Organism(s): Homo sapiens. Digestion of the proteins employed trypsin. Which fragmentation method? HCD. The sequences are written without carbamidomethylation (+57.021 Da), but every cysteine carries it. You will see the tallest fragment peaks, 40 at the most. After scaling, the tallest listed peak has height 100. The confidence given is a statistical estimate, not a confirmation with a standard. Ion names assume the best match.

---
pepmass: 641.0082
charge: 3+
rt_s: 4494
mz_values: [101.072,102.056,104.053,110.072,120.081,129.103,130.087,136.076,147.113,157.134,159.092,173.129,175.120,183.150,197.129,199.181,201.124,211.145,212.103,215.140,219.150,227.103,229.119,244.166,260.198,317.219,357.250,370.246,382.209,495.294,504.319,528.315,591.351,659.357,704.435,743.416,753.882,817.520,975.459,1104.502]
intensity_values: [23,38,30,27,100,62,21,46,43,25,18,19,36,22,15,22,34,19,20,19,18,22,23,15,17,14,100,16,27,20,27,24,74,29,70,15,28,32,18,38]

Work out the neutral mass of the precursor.
1920.003 Da, where the mass equals 3 times (m/z − 1.00728).

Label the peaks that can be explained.
m/z 147.113: y(1)
m/z 260.198: y(2)
m/z 357.250: y(3)
m/z 504.319: y(4)
m/z 591.351: y(5)
m/z 704.435: y(6)
m/z 817.520: y(7)
m/z 370.246: b(3)
m/z 528.315: b(5)
m/z 659.357: b(6)
m/z 975.459: b(9)
m/z 1104.502: b(10)
m/z 129.103: y(1)-H2O
m/z 130.087: y(1)-NH3
m/z 173.129: int LS-CO
m/z 183.150: int PL-CO
m/z 201.124: int LS
m/z 211.145: int PL
m/z 101.072: imm(Q)
m/z 102.056: imm(E)
m/z 104.053: imm(M)
m/z 120.081: imm(F)

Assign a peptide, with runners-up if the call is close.
- KQLSAMNSDELISFPLK (confidence 0.99)

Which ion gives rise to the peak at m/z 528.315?
Identity of m/z 528.315: b(5) - the first 5 residues (KQLSA), charge 1+.